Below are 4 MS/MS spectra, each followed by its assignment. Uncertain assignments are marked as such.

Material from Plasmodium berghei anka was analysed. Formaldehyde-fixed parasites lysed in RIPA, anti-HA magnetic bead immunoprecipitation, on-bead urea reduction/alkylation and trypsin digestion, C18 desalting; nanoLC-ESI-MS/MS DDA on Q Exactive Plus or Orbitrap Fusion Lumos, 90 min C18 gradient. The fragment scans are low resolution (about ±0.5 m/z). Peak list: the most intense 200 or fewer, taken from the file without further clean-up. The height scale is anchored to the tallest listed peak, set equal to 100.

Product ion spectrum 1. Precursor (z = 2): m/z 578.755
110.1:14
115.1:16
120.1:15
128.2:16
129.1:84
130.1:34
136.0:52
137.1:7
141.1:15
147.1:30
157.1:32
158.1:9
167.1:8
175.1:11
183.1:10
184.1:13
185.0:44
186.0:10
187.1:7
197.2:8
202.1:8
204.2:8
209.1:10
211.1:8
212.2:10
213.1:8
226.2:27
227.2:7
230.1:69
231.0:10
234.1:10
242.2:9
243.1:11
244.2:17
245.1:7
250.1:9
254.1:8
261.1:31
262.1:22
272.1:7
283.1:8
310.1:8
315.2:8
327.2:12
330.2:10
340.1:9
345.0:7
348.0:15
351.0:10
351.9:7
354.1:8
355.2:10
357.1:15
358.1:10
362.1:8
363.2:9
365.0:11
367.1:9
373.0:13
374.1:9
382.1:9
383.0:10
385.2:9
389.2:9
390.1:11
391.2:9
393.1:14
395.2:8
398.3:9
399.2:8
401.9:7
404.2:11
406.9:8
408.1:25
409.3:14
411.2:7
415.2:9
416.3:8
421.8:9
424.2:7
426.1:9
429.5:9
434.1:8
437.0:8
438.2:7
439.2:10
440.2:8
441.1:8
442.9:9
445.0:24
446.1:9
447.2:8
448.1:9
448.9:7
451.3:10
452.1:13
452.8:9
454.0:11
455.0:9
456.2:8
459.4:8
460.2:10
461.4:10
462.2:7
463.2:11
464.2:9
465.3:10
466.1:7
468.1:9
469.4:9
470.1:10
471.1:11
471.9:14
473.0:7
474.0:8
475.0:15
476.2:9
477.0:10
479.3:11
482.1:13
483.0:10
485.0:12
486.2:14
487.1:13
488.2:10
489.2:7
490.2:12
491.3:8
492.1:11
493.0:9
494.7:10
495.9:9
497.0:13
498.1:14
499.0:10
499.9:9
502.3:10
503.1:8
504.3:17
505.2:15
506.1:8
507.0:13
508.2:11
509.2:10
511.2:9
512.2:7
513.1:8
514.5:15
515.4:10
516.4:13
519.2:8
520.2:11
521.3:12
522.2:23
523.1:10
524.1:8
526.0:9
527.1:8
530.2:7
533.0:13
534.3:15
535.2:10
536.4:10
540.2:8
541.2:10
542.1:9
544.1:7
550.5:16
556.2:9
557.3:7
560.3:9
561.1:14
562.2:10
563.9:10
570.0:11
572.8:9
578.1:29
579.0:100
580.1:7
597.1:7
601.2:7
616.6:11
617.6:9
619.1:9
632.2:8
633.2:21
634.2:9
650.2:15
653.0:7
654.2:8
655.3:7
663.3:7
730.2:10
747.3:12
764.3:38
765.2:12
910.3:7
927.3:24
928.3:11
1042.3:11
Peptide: N(+0.98)NYNQNFNK - 50%; alternatively NN(+0.98)YNQNFNK - 45%
The peaks do not settle the modification site.
Interpreted peaks, taking the likeliest candidate: imm F (120.1) | y1-H2O (129.1) | imm Y (136.0) | y1 (147.1) | a2 (202.1) | b2 (230.1) | y2 (261.1) | b3 (393.1) | y3 (408.1) | b4 (507.0) | y4 (522.2) | y4+i (523.1) | y5 (650.2) | y6 (764.3) | y6+i (765.2)

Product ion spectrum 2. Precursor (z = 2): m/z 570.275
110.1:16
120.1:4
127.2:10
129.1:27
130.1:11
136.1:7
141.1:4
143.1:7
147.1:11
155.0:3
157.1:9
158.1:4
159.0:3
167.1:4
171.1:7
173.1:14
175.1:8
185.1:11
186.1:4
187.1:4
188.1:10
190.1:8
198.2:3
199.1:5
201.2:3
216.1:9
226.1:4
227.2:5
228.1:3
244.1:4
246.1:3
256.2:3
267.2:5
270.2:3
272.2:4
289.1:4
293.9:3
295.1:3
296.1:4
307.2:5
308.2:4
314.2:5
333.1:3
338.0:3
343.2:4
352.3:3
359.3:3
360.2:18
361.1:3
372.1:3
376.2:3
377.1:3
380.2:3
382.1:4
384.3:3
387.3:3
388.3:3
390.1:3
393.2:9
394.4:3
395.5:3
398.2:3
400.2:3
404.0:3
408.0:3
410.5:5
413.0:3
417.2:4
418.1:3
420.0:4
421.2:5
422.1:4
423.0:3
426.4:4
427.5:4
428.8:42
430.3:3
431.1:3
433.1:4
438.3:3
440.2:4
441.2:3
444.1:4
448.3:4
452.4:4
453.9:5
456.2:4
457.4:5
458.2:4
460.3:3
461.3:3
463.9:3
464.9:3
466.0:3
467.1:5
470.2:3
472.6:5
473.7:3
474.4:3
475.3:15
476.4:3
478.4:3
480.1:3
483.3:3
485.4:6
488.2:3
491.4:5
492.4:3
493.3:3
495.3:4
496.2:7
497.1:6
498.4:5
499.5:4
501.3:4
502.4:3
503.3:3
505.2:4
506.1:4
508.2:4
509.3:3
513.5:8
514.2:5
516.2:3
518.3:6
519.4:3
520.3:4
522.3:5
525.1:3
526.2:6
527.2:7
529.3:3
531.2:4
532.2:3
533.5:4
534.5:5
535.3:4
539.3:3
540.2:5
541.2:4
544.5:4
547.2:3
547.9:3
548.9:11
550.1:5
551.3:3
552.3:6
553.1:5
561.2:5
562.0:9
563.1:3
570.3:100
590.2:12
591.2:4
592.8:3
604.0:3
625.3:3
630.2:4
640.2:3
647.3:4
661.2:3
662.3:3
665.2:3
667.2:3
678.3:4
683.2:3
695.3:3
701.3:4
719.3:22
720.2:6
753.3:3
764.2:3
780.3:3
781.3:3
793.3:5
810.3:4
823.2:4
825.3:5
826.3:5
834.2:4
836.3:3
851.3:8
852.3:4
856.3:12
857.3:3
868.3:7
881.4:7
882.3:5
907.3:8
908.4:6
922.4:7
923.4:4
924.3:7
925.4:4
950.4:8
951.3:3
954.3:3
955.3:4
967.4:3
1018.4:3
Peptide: LGIHEDN(+0.98)ANR - 99%
Interpreted peaks: imm H (110.1) | a2 (143.1) | y1-H2O (157.1) | b2 (171.1) | y1 (175.1) | a3 (256.2) | y2 (289.1) | y3-NH3 (343.2) | y3 (360.2) | y3+i (361.1) | a4 (393.2) | b4 (421.2) | y7^2 (428.8) | y4 (475.3) | y4+i (476.4) | y5 (590.2) | y5+i (591.2) | b6-H2O (647.3) | b6 (665.2) | y6 (719.3) | y6+i (720.2) | b7 (780.3) | b8 (851.3) | b8+i (852.3) | y7 (856.3) | y7+i (857.3)

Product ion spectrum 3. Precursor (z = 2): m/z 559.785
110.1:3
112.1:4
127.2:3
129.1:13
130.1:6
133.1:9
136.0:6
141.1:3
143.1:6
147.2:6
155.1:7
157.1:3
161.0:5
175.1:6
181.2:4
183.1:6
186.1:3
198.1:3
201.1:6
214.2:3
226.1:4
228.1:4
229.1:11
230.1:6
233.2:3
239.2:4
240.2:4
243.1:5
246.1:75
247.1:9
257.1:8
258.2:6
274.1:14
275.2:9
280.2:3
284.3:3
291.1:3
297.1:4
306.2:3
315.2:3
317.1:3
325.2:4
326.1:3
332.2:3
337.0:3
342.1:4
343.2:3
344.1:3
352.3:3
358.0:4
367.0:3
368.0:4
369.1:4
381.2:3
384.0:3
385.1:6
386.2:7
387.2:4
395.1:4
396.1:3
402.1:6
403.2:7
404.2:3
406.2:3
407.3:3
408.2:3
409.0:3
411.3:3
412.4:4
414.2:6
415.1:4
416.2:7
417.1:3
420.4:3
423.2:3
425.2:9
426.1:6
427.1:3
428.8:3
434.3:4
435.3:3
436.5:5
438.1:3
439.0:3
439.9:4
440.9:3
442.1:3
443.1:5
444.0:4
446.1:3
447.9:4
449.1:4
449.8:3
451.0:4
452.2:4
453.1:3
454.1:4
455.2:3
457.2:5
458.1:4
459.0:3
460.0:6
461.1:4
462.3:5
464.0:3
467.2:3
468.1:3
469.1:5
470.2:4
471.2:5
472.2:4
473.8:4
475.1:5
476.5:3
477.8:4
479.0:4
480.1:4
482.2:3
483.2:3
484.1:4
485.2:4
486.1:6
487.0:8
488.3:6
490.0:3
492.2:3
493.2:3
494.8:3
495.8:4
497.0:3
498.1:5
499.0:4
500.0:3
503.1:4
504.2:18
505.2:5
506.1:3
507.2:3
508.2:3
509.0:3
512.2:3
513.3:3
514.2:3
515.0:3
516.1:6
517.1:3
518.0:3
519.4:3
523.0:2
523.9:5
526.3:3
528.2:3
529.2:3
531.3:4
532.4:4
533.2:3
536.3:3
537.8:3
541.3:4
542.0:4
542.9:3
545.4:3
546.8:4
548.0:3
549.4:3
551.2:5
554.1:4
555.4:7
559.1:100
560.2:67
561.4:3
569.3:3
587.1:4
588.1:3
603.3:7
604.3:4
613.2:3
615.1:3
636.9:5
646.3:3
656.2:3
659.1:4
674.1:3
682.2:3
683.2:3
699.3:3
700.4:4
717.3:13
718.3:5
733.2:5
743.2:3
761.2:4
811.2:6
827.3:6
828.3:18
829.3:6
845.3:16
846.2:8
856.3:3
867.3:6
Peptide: C(+57.02)IQNVTQQK - 99%
Interpreted peaks: y1-H2O (129.1) | a1 (133.1) | y1 (147.2) | a2 (246.1) | y2-H2O (257.1) | b2 (274.1) | y3-NH3 (386.2) | b3 (402.1) | y3 (403.2) | y4 (504.2) | y4+i (505.2) | b4 (516.1) | y5 (603.3) | y6 (717.3) | y6+i (718.3) | y7-NH3 (828.3) | y7-NH3+i (829.3) | y7 (845.3) | y7+i (846.2)

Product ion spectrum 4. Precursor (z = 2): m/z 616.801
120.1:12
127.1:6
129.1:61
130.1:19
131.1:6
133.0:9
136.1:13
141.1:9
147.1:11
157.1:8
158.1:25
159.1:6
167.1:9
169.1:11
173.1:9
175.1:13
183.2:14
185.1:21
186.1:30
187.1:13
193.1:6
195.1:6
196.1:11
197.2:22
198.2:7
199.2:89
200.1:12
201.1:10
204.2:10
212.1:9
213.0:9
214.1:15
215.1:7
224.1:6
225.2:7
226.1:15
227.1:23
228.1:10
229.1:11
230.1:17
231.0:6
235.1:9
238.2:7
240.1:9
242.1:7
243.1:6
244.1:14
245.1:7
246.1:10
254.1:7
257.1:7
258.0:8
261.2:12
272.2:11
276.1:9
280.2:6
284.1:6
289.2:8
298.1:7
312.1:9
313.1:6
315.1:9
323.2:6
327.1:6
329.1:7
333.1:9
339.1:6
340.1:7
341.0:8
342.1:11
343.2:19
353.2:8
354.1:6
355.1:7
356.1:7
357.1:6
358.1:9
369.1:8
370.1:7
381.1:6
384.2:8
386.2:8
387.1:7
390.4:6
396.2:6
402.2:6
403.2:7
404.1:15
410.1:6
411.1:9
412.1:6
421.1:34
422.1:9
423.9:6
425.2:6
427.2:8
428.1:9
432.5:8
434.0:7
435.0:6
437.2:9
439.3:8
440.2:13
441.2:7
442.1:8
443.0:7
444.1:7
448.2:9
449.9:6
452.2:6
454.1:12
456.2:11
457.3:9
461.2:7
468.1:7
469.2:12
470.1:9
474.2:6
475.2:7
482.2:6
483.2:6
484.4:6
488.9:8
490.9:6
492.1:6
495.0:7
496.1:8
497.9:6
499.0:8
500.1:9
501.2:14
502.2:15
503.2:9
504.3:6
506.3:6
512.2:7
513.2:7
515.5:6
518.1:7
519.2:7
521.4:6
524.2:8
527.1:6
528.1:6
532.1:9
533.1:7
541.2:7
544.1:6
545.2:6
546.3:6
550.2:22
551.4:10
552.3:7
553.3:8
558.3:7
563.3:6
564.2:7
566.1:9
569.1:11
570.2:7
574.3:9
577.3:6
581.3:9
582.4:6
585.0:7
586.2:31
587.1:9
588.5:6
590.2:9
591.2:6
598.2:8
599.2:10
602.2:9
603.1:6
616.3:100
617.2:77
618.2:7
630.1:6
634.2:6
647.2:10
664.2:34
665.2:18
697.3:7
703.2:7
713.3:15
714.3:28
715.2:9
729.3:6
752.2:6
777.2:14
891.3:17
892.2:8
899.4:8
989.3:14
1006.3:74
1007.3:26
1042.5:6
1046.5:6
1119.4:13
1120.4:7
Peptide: IIDNINEC(+57.02)NK - 99%
Interpreted peaks: y1-H2O (129.1) | y1 (147.1) | a2 (199.2) | b2 (227.1) | y2 (261.2) | b3 (342.1) | y3-NH3 (404.1) | y3 (421.1) | y3+i (422.1) | b4 (456.2) | y4-H2O (532.1) | y4 (550.2) | y4+i (551.4) | y5-NH3 (647.2) | y5 (664.2) | y6 (777.2) | y7 (891.3) | y7+i (892.2) | y8-NH3 (989.3) | y8 (1006.3) | y8+i (1007.3) | y9 (1119.4) | y9+i (1120.4)